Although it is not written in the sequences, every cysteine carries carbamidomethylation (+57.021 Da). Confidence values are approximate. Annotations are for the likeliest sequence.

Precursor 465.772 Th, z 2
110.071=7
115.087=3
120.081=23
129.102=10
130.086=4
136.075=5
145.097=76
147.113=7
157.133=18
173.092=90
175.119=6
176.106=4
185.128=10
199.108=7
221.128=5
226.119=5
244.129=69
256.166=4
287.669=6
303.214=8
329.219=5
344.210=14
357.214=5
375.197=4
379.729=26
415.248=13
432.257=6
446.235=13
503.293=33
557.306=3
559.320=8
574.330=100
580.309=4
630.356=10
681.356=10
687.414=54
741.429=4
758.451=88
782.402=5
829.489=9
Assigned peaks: 574.330 y5, 244.129 b2, 687.414 y6, 344.210 y6++, 287.669 y5++, 175.119 y1, 329.219 a3, 357.214 b3, 226.119 b2-H2O, 557.306 y5-NH3
Proposed sequence: KDLITGQR (moderate, 75%)

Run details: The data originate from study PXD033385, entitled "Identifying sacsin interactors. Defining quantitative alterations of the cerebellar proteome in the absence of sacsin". The study covers Homo sapiens and Mus musculus. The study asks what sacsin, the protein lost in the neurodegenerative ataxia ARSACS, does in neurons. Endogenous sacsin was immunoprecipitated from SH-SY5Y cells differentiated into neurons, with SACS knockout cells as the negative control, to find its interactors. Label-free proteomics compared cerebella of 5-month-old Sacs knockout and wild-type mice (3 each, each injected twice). Proteolytic enzyme: trypsin. For these spectra the fragmentation method was HCD.